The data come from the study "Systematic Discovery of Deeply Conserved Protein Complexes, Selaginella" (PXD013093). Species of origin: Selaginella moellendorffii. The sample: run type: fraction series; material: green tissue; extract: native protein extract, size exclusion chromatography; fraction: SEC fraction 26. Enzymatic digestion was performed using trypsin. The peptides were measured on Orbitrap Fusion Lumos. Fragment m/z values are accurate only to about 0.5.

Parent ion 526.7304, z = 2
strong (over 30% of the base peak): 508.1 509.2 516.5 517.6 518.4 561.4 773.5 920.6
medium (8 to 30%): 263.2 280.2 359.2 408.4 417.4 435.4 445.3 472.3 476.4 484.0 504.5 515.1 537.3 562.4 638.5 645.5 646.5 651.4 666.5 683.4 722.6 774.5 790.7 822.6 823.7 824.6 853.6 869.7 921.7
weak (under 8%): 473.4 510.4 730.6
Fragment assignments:
| m/z | ion |
|---|---|
| 280.2 | y2 +FN |
| 408.4 | y3 +Q |
| 537.3 | y4 +E |
| 666.5 | y5 +E |
| 516.5 | b5 |
| 645.5 | b6 +E |
| 773.5 | b7 +Q |
| 920.6 | b8 +F |
| 517.6 | precursor-H2O++ |
| 646.5 | b6 13C |
| 774.5 | b7 13C |
| 921.7 | b8 13C |
Peptide matches: {"VTADEEQFN": "very strong, 99%"}
PTMs: none
Molecular formula: C44H65N11O19
Theoretical neutral mass: 1051.4458 Da
Precursor error: +0.4 ppm
Matched intensity: 44%
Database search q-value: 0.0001
Source protein: Phospholipase A1 (SELMODRAFT_84841, D8R4M5)
Location: 193-201
Measured neutral mass: 1051.446 Da